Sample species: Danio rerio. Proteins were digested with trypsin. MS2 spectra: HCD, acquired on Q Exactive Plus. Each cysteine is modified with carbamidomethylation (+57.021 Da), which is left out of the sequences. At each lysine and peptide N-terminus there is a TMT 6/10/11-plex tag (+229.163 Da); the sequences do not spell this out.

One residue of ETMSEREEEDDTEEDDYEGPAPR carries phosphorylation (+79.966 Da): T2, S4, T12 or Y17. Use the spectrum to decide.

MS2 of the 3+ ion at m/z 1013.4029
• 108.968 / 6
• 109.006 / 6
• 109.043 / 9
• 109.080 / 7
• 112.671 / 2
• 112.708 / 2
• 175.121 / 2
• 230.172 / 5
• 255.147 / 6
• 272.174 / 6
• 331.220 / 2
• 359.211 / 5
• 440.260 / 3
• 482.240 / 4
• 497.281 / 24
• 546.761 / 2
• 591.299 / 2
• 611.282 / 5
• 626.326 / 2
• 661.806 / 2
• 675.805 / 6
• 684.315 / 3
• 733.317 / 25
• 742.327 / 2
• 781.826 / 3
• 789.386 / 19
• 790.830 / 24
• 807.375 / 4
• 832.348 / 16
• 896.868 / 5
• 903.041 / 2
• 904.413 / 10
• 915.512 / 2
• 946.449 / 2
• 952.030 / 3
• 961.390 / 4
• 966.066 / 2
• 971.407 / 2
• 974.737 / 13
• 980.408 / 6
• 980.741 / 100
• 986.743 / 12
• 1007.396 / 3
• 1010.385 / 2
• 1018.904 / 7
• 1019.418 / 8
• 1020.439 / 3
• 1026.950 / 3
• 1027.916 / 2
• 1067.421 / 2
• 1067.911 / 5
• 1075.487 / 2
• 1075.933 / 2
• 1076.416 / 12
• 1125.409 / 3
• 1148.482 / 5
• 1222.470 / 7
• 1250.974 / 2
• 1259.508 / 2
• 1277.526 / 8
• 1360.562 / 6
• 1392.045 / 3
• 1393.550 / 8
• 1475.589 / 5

Supporting ion data: y7 at 789.386, y8 at 904.413 and y11 at 1277.526. Fit: T12, not Y17. T12, not S4, is consistent with b9++ at 675.805, b10++ at 733.317 and b11++ at 790.830. The ions b9++ at 675.805, b10++ at 733.317 and b11++ at 790.830 fit T12 and not T2. It is on T12, making the peptide ETMSEREEEDDT[Phospho]EEDDYEGPAPR.

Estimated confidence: 99%
Fragment matches:
y1: 175.121
y2-NH3: 255.147
y2: 272.174
a1: 331.220
b1: 359.211
y4: 440.260
b6++: 482.240
y5: 497.281
b7++: 546.761
b3: 591.299
b8++: 611.282
y6: 626.326
b9++: 675.805
b10++: 733.317
b11-H2O++: 781.826
y7: 789.386
b11++: 790.830
b5: 807.375
b12-H3PO4++: 832.348
b13-H3PO4++: 896.868
y8: 904.413
b6-NH3: 946.449
b14-H3PO4++: 961.390
parent-H3PO4+++: 980.741
parent-H2O+++: 1007.396
b14++: 1010.385
b15-H3PO4++: 1018.904
y18-H3PO4++: 1067.421
b7-NH3: 1075.487
b16-H3PO4++: 1076.416
b16++: 1125.409
y10: 1148.482
b18-H3PO4++: 1222.470
b19-H3PO4++: 1250.974
y11-H2O: 1259.508
y11: 1277.526
y12-H3PO4: 1360.562
y13-H3PO4: 1475.589